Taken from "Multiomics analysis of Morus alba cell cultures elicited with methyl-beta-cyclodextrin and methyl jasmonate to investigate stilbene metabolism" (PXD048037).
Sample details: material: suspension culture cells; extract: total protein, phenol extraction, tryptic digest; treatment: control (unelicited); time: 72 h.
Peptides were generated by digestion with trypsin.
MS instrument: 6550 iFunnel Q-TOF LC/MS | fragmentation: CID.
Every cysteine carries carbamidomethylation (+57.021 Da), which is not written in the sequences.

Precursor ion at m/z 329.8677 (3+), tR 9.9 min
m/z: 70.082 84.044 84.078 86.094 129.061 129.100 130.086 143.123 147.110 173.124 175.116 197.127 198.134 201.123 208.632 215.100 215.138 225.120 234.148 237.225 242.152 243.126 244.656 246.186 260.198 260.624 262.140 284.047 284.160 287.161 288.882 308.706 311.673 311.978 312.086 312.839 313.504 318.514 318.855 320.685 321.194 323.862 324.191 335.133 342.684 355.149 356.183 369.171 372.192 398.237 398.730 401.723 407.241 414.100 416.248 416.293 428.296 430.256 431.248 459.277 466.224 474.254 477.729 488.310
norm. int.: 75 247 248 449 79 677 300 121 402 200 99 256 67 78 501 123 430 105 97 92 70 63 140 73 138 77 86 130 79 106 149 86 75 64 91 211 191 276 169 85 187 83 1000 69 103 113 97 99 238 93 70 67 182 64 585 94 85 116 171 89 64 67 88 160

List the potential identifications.
KGADKDILK (95%)

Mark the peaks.
  324.191 precursor-17^3
  86.094 imm. L/I
  147.110 y1
  130.086 y1-17
  372.192 b4
  488.310 y4
  244.656 y4^2
  260.198 y2
  430.256 y8^2
  356.183 b7-17^2
  308.706 y5^2
  323.862 precursor-18^3